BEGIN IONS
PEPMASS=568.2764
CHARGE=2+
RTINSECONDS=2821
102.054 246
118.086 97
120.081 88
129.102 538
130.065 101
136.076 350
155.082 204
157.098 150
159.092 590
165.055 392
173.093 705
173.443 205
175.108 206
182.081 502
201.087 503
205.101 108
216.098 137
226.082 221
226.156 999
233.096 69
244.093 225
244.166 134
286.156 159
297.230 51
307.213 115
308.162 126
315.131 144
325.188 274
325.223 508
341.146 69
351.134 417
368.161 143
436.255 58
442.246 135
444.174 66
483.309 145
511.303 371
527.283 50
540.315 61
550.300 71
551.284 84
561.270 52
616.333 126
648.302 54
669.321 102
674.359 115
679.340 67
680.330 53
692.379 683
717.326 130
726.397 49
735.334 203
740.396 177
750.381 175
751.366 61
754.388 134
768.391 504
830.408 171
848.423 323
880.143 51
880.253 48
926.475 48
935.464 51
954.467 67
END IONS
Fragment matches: [(182.081, "y1 +Y"), (368.161, "y2 +W"), (692.379, "y5 +PKV"), (935.464, "y7 +NE"), (201.087, "b2 +AE"), (315.131, "b3 +N"), (444.174, "b4 +E"), (669.321, "b6 +PK"), (768.391, "b7 +V"), (954.467, "b8 +W"), (750.381, "b7-H2O"), (751.366, "b7-NH3"), (173.093, "a2"), (740.396, "a7"), (926.475, "a8"), (325.223, "int PKV"), (341.146, "int NEP"), (511.303, "int PKVW"), (136.076, "Y immonium"), (159.092, "W immonium")]
Assignment: AENEPKVWY (confident)
Mods: none
Elemental formula: C53H74N12O16
Stretches of unproven order: A1-E2, P5-K6

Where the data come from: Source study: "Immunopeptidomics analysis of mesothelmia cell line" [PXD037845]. Organism(s): Homo sapiens. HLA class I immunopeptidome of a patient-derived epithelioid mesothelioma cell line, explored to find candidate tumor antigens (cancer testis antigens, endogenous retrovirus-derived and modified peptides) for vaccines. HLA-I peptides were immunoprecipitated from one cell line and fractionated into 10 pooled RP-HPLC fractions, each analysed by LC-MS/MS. No protease step here; the peptides were measured undigested. The instrument used was Orbitrap Fusion.